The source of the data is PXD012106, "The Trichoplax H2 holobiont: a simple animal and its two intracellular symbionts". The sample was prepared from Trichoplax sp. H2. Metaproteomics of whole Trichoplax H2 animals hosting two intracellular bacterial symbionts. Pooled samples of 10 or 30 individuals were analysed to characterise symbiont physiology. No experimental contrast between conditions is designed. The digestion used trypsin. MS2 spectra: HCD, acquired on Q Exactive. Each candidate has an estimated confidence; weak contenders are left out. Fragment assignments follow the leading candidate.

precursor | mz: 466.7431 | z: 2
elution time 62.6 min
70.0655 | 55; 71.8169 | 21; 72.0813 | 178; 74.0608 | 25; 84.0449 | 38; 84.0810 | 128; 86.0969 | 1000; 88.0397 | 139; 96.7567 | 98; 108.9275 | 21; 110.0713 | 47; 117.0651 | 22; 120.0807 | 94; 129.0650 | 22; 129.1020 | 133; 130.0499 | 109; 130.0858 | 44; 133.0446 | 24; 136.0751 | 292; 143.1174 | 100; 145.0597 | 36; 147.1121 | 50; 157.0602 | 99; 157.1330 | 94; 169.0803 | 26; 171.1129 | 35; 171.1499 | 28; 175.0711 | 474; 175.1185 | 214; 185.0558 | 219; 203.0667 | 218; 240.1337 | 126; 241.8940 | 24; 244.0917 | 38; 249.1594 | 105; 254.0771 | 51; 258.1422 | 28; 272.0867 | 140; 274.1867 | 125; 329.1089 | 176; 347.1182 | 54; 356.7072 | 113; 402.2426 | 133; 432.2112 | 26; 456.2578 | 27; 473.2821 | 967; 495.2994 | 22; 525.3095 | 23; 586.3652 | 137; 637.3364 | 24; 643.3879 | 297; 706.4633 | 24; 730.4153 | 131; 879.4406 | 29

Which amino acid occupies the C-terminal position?
Arginine, symbol R.

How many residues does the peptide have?
Residue count: 9.

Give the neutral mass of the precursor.
M = (m/z − 1.00728) × 2 = 931.472 Da.

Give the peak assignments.
175.1185 (y1 +R); 274.1867 (y2 +V); 402.2426 (y3 +Q); 473.2821 (y4 +A); 586.3652 (y5 +I); 643.3879 (y6 +G); 730.4153 (y7 +S); 203.0667 (b2 +DS); 347.1182 (b4 +SG); 456.2578 (y4-NH3); 356.7072 (y7-H2O^2); 185.0558 (b2-H2O); 272.0867 (b3-H2O); 329.1089 (b4-H2O); 88.0397 (a1); 175.0711 (a2); 117.0651 (internal SG-CO); 143.1174 (internal GI-CO); 145.0597 (internal SG); 171.1129 (internal GI); 240.1337 (internal SGI-H2O); 258.1422 (internal SGI); 72.0813 (immonium V); 84.0449 (immonium Q-NH3); 86.0969 (immonium L/I)

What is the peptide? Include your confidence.
#1 DSSGIAQVR, 99%